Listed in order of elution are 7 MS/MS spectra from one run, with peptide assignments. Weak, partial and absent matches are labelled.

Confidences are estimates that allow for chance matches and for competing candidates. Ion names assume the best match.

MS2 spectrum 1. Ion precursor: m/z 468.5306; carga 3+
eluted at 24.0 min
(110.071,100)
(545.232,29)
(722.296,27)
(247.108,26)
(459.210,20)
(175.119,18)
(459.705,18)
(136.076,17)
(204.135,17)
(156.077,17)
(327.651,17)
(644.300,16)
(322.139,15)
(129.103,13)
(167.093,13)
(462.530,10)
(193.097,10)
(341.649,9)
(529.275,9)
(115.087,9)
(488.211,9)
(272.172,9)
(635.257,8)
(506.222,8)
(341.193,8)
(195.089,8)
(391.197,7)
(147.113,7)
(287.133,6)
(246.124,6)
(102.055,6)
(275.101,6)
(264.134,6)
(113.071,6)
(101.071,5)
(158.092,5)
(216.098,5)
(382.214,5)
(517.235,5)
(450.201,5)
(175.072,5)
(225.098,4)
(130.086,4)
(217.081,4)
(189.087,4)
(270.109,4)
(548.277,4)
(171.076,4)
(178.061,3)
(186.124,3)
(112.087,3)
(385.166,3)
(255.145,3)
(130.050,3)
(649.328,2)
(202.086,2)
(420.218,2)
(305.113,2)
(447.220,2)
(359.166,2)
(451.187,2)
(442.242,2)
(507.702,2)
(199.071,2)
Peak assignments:
* 175.12 = y(1) +R
* 391.20 = y(3) +SE
* 506.22 = y(4) +D
* 635.26 = y(5) +E
* 722.30 = y(6) +S
* 359.17 = b(3) +RDS
* 488.21 = b(4) +E
* 545.23 = b(5) +G
* 341.65 = b(6)^2+ +H
* 385.17 = b(7)^2+ +S
* 158.09 = y(1)-17
* 287.13 = y(2)-17
* 517.24 = a(5)
* 462.53 = parent-18^3+
* 102.06 = immonium E
* 110.07 = immonium H
* 112.09 = immonium R-17
Top candidate: RDSEGHSEDSER (99%)
Explained intensity: 42%

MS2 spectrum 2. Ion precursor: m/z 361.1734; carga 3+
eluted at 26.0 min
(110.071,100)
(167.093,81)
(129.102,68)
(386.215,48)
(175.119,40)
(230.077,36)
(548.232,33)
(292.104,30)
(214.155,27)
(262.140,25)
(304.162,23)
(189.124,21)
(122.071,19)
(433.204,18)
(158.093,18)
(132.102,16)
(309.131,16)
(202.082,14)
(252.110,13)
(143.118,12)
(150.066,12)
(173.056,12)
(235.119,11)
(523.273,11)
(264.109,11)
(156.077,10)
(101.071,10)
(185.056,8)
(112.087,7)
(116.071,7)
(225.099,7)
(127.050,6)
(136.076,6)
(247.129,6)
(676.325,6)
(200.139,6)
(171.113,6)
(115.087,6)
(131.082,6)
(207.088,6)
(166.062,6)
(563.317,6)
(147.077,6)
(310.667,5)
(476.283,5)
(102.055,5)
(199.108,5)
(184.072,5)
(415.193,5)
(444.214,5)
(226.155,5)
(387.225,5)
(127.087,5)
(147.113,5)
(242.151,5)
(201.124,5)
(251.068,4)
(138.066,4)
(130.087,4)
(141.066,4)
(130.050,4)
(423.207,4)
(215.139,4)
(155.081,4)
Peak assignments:
* 175.12 = y(1) +R
* 304.16 = y(2) +E
* 433.20 = y(3) +E
* 548.23 = y(4) +D
* 676.33 = y(5) +K
* 444.21 = y(8)^2+ +GGP
* 252.11 = b(2) +(cam)-HG
* 309.13 = b(3) +G
* 158.09 = y(1)-17
* 415.19 = y(3)-18
* 167.09 = a(1)
* 102.06 = immonium E
* 110.07 = immonium H
* 112.09 = immonium R-17
Top candidate: (cam)-HGGPKDEER (45%) / H(cam)GGPKDEER (45%)
Localization is not certain.

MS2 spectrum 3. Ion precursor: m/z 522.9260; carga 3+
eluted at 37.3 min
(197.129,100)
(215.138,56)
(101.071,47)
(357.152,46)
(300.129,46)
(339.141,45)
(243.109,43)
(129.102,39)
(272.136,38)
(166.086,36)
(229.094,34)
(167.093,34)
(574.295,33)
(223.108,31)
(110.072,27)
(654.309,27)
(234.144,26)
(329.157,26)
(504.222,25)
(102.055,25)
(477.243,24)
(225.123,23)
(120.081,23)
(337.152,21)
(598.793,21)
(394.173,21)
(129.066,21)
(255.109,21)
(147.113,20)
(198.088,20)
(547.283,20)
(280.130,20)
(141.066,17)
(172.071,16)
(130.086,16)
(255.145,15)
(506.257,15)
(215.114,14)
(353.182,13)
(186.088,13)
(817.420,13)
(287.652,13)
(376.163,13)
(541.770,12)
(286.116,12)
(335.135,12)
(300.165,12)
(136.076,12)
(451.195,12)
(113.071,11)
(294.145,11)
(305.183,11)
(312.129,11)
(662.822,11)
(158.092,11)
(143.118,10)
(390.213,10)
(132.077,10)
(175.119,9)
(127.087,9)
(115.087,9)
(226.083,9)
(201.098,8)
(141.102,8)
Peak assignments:
* 147.11 = y(1) +K
* 234.14 = y(2) +S
* 305.18 = y(3) +A
* 547.28 = y(5) +NQ
* 817.42 = y(8) +NGV
* 506.26 = y(9)^2+ +H(cam)
* 541.77 = y(10)^2+ +A
* 598.79 = y(11)^2+ +N
* 662.82 = y(12)^2+ +Q
* 129.10 = y(1)-18
* 130.09 = y(1)-17
* 654.31 = y(12)-17^2+
* 225.12 = b(2)-18
* 353.18 = b(3)-18
* 102.06 = a(1)
* 215.14 = a(2)
* 101.07 = immonium Q
* 110.07 = immonium H
Top candidate: ELQNAH(cam)NGVNQASK (90%)
Explained intensity: 30%

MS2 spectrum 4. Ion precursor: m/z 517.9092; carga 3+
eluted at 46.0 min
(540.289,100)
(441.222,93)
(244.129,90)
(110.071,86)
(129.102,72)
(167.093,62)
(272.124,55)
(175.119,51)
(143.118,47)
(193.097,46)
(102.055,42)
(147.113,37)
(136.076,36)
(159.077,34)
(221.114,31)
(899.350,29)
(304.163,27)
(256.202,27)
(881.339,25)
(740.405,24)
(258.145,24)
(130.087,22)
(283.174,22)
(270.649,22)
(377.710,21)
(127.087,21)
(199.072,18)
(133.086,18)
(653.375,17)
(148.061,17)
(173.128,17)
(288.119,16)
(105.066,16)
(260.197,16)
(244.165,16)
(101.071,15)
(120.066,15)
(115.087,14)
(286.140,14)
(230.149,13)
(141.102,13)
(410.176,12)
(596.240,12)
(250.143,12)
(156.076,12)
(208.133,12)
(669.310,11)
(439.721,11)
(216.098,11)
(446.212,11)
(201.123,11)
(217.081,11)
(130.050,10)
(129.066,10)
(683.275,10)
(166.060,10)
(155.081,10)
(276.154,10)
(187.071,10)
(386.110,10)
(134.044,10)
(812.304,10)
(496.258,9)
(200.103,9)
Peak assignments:
* 175.12 = y(1) +R
* 304.16 = y(2) +E
* 441.22 = y(3) +H
* 221.11 = y(3)^2+
* 540.29 = y(4) +V
* 270.65 = y(4)^2+
* 653.38 = y(5) +I
* 740.41 = y(6) +S
* 446.21 = y(11)^3+
* 216.10 = b(2) +SQ
* 410.18 = b(3) +H(cam)
* 596.24 = b(5) +GE
* 683.28 = b(6) +S
* 899.35 = b(8) +ES
* 199.07 = b(2)-17
* 881.34 = b(8)-18
* 101.07 = immonium Q
* 102.06 = immonium E
* 110.07 = immonium H
Top candidate: SQH(cam)GESESIVHER (60%) / SQHGE(cam)SESIVHER (10%) / anything else (30%)
Localization is not certain.

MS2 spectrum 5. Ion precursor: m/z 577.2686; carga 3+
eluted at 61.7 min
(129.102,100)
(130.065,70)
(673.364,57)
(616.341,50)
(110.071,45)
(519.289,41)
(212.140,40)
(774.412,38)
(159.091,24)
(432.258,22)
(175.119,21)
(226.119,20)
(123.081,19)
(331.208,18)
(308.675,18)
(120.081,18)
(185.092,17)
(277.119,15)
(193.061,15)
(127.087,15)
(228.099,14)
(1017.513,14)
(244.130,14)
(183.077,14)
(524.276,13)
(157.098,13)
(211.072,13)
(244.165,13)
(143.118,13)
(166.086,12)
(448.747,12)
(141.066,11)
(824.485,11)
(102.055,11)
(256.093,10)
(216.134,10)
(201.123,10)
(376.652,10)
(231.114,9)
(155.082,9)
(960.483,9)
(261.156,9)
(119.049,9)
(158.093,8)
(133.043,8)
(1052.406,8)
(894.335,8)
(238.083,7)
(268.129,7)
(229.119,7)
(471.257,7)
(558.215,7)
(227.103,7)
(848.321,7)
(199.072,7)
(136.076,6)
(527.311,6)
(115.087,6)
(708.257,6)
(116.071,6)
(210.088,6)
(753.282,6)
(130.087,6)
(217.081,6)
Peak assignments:
* 175.12 = y(1) +R
* 331.21 = y(3) +GV
* 432.26 = y(4) +T
* 519.29 = y(5) +S
* 616.34 = y(6) +P
* 308.68 = y(6)^2+
* 673.36 = y(7) +G
* 774.41 = y(8) +T
* 960.48 = y(9) +W
* 1017.51 = y(10) +G
* 256.09 = b(2)-17
* 558.22 = b(5)-18
* 753.28 = b(7)-17
* 376.65 = b(7)-18^2+
* 158.09 = a(1)
* 102.06 = immonium E
* 110.07 = immonium H
* 159.09 = immonium W
Top candidate: (cam)-QSESSHGWTGPSTGVR (55%) / QSE(cam)SSHGWTGPSTGVR (5%) / QSESSH(cam)GWTGPSTGVR (5%) / anything else (35%)
Localization is not certain.

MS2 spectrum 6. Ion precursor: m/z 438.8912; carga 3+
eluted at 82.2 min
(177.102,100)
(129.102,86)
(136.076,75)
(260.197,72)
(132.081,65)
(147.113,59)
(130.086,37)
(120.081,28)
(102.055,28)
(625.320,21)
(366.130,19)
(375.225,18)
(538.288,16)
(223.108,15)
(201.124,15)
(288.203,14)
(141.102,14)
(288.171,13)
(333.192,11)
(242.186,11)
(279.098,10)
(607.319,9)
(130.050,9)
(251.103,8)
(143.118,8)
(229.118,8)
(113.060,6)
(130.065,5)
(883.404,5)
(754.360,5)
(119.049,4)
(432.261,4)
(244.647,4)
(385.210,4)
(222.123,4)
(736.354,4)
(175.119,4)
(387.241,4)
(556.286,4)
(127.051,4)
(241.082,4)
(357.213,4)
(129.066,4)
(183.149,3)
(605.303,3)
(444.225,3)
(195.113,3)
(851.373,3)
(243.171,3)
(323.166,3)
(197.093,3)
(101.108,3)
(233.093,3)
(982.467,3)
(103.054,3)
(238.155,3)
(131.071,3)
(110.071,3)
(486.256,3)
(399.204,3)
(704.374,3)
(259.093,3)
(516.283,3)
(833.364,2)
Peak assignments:
* 147.11 = y(1) +K
* 260.20 = y(2) +L
* 375.23 = y(3) +D
* 538.29 = y(4) +Y
* 625.32 = y(5) +S
* 754.36 = y(6) +E
* 883.40 = y(7) +E
* 982.47 = y(8) +V
* 333.19 = b(2) +(cam)-FK
* 432.26 = b(3) +V
* 129.10 = y(1)-18
* 130.09 = y(1)-17
* 242.19 = y(2)-18
* 243.17 = y(2)-17
* 357.21 = y(3)-18
* 736.35 = y(6)-18
* 177.10 = a(1)
* 201.12 = int VE-28
* 223.11 = int SY-28
* 229.12 = int VE
* 233.09 = int SY-18
* 241.08 = int EE-18
* 251.10 = int SY
* 259.09 = int EE
* 279.10 = int YD
* 366.13 = int SYD
* 486.26 = int KVEE
* 101.11 = immonium K
* 102.06 = immonium E
* 120.08 = immonium F
* 136.08 = immonium Y
Top candidate: (cam)-FKVEESYDLK (75%) / anything else (25%)

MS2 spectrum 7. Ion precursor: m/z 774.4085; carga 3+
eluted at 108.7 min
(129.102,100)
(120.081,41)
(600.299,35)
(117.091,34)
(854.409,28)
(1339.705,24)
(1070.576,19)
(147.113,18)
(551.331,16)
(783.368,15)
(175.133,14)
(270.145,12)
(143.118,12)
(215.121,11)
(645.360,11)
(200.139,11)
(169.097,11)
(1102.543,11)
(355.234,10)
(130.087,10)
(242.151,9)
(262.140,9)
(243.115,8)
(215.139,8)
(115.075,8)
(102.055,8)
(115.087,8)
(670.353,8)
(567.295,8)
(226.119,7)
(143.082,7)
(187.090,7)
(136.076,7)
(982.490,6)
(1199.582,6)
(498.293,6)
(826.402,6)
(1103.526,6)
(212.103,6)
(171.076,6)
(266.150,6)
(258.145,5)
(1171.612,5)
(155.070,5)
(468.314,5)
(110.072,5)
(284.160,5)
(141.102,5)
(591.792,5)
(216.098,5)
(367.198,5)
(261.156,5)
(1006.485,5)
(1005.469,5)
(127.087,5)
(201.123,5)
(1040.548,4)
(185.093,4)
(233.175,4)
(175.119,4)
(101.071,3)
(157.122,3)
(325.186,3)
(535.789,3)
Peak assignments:
* 147.11 = y(1) +K
* 262.14 = y(2) +D
* 1070.58 = y(9)
* 535.79 = y(9)^2+
* 1171.61 = y(10) +T
* 1339.71 = y(12) +PA
* 670.35 = y(12)^2+
* 783.37 = b(8)
* 854.41 = b(9) +A
* 982.49 = b(10) +K
* 129.10 = y(1)-18
* 130.09 = y(1)-17
* 243.12 = b(2)-18
* 567.30 = b(6)-18
* 212.10 = int PGG
* 270.15 = int PAT
* 325.19 = int IPGG
* 367.20 = int PATP
* 101.07 = immonium Q
* 102.06 = immonium E
Top candidate: M(ox)IPGGLS(-h2o)EAKPATPEIQEIVDK (20%) / M(ox)IPGGLSE(-h2o)AKPATPEIQEIVDK (10%) / anything else (70%)
Localization is not certain.

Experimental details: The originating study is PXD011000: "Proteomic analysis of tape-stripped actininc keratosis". Derived from Homo sapiens. The study evaluates tape stripping of the stratum corneum as a non-invasive way to profile the skin proteome in actinic keratosis. Tape strips from lesional and normal skin of five patients were analysed by label-free LC-MS/MS, each in two technical replicate injections. Recorded for this sample: material: skin stratum corneum (tape strip); clinical group: normal skin. Digestion protease: trypsin. Instrument used: Q Exactive. Fragmentation used: HCD.